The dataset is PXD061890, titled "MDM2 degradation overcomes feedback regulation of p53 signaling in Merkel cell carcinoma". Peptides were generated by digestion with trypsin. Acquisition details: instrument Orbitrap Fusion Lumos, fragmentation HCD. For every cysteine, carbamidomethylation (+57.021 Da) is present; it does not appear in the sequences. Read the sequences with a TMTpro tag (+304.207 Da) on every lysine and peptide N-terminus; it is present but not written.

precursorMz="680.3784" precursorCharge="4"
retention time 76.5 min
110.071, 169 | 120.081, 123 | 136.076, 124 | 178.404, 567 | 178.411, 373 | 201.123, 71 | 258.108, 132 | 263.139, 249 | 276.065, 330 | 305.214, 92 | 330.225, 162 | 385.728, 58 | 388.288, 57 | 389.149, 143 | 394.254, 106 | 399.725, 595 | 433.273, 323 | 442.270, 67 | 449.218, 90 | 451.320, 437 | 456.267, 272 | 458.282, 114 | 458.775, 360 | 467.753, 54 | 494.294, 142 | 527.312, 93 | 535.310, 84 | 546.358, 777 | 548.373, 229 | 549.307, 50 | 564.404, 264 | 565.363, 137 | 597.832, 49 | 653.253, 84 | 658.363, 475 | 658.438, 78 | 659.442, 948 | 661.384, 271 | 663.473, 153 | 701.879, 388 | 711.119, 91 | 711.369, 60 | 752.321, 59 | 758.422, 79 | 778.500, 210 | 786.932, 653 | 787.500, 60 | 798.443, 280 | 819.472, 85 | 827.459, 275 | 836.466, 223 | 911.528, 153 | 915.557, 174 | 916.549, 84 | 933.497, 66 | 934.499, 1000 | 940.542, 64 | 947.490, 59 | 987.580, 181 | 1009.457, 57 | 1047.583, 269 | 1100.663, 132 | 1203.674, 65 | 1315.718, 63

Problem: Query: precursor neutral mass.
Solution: With 1.00728 as the proton mass, (m/z − 1.00728) × 4 = 2717.484 Da.

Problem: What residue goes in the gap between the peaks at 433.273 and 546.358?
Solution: A residue mass of 113.084, that of leucine or isoleucine (L/I), matches the observed gap of 113.085.

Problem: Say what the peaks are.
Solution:
  110.071 imm H
  201.123 internal IS
  276.065 internal CD
  305.214 whole tag
  389.149 internal LCD
  433.273 b1
  451.320 y1
  458.282 y5++
  546.358 b2
  564.404 y2
  653.253 internal PSSEHD
  658.363 y9++
  659.442 b3
  663.473 y3
  701.879 y10++
  758.422 y11++
  778.500 y4
  786.932 y12++
  819.472 b4
  827.459 y13-H2O++
  836.466 y13++
  915.557 y5
  934.499 b5
  1047.583 b6
  1203.674 b8
  1315.718 y9

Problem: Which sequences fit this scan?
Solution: QLLCDLVGISPSSEHDVLK
Certainty: almost certain

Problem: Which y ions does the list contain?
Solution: y1, y2, y3, y4, y5, y9, y10, y11, y12 and y13.

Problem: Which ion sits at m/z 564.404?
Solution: Assignment for m/z 564.404: y2, i.e. the last 2 residues (LK), charge 1+.

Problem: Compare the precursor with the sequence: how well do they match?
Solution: The calculated value is m/z 680.3803, and the resulting error is -2.7 ppm.

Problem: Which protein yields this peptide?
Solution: Alpha-aminoadipic semialdehyde synthase, mitochondrial (AASS, Q9UDR5), residues 762 to 780.